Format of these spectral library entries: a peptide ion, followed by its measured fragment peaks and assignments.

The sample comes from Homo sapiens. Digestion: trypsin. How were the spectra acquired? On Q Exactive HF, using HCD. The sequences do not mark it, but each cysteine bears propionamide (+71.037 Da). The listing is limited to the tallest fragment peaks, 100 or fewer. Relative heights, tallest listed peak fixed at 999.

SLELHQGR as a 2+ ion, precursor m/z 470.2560
70.066	463	?
72.082	303	?
74.061	59	?
84.045	175	immonium E-H2O
84.081	613	?
86.097	649	immonium L/I
87.056	101	?
94.090	63	?
99.449	69	?
101.071	136	immonium Q
102.055	184	immonium E
110.072	449	immonium H
120.080	100	?
129.102	811	?
130.086	254	?
134.373	67	?
136.076	145	?
147.113	345	?
157.133	84	?
173.092	127	?
173.129	999	a(2)
175.119	261	y(1)
184.266	67	?
186.125	81	?
197.127	76	?
201.123	473	b(2)
205.464	228	?
214.156	70	?
218.151	200	?
232.141	66	y(2)
244.164	75	?
249.132	151	y(4)(2+)
251.151	101	LH internal
282.661	69	?
303.397	101	?
305.672	114	y(5)(2+)
330.165	191	b(3)
360.201	168	y(3)
361.193	140	y(6)-H2O(2+)
365.503	61	?
407.182	66	?
420.771	139	?
426.737	102	y(7)(2+)
461.280	173	?
461.778	313	?
493.237	164	?
497.259	615	y(4)
591.323	83	?
592.310	112	?
609.318	70	?
610.343	323	y(5)
681.378	67	?
698.423	104	?
739.382	371	y(6)
753.368	93	?
841.324	103	?
Confidence: 0.99

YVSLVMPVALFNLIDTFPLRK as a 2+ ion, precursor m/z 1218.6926
169.133	20	PV-CO internal
173.128	13	SL-CO internal
194.125	10	?
197.129	16	PV internal
201.123	42	SL internal
213.163	14	?
231.117	16	VM internal
235.144	67	a(2)
255.170	15	?
263.139	108	b(2)
268.166	32	PVA internal
282.181	42	VSL-H2O internal
299.170	11	?
300.192	113	VSL internal
301.158	12	?
303.379	23	?
303.421	35	?
328.168	14	VMP internal
332.161	96	b(3)-H2O
350.171	107	b(3)
354.242	13	?
371.268	15	?
381.251	23	PVAL internal
385.209	12	?
394.178	20	?
399.207	17	MPVA internal
399.262	37	VSLV internal
413.223	49	?
417.251	49	?
418.237	18	?
431.232	50	SLVM internal
435.262	57	a(4)
445.245	187	b(4)-H2O
449.241	12	?
462.241	13	?
463.258	164	b(4)
477.219	21	?
493.251	12	?
496.320	12	y(4)-NH3
501.270	19	?
512.291	23	?
513.352	59	y(4)
516.315	15	?
517.305	25	?
518.302	12	?
530.301	15	?
534.329	70	a(5)
543.325	32	?
544.316	59	b(5)-H2O
562.327	119	b(5)
566.301	13	?
576.283	60	?
580.269	12	?
594.296	46	?
600.338	32	y(10)-NH3(2+)
633.374	13	?
659.366	17	?
660.414	36	y(5)
665.361	22	?
675.349	33	b(6)-H2O
693.365	42	b(6)
755.447	19	?
761.470	191	y(6)
774.448	17	y(13)(2+)
796.309	13	?
872.508	108	y(15)(2+)
876.494	67	y(7)
938.030	51	y(16)(2+)
940.507	22	?
983.543	13	?
989.585	59	y(8)
1087.618	16	y(19)(2+)
1088.119	30	y(19)(2+) isotope
1096.509	14	?
1102.663	25	y(9)
1216.718	90	y(10)
1235.697	16	?
1330.722	19	?
1337.693	18	?
1363.779	138	y(11)
1476.869	98	y(12)
1547.897	144	y(13)
1615.926	64	?
1646.973	52	y(14)
1725.999	18	y(15)-H2O
1726.999	44	y(15)-NH3
1744.023	999	y(15)
1746.923	29	?
1747.982	26	?
1790.057	13	?
1858.032	27	y(16)-NH3
1875.078	392	y(16)
1876.057	406	?
1877.024	132	?
1879.026	24	?
1880.040	65	?
1881.019	44	?
1974.134	97	y(17)
2174.255	15	y(19)
2175.288	20	?
Confidence: 0.99